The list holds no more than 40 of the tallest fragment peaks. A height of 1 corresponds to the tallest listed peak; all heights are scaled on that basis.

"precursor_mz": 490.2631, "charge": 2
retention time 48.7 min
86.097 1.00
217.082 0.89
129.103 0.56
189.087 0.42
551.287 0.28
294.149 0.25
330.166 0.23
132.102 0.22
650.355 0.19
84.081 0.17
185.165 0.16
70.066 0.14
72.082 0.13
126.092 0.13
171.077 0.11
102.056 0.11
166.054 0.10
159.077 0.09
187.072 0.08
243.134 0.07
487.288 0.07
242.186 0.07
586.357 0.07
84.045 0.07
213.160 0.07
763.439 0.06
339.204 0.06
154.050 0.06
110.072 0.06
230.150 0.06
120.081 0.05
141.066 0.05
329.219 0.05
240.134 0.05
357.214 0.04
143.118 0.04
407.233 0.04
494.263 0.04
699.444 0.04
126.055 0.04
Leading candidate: SEIVGSIKM[Oxidation]
Estimated confidence: 99%
Other contenders: -
PTMs: oxidation on M9; Molecular formula: C41H74N10O15S; Cleavages seen: 7 of 8; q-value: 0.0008; Protein match: AP-1 complex subunit mu-1 (AP1M1, Q9BXS5); Protein positions: 192-200; Taxon: Homo sapiens; Residues whose order the peaks leave open: S1-E2
Interpreted peaks: 72.08 imm. V | 84.05 imm. E-H2O | 84.08 imm. K-NH3 | 86.10 imm. L/I | 102.06 imm. E | 166.05 y1 | 185.17 internal IV-CO | 189.09 a2 | 213.16 internal IV | 217.08 b2 | 230.15 y2-CH4SO | 242.19 internal IK | 243.13 internal EI | 294.15 y2 | 329.22 internal SIK | 330.17 b3 | 357.21 internal IVGS | 407.23 y3 | 487.29 y5-CH4SO | 494.26 y4 | 551.29 y5 | 586.36 y6-CH4SO | 650.36 y6 | 699.44 y7-CH4SO | 763.44 y7

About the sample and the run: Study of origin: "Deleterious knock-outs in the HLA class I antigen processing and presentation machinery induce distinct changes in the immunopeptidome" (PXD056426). Sample origin: Homo sapiens. The spectra come from peptides that were not subjected to protease digestion. MS instrument: Q Exactive HF | fragmentation: HCD.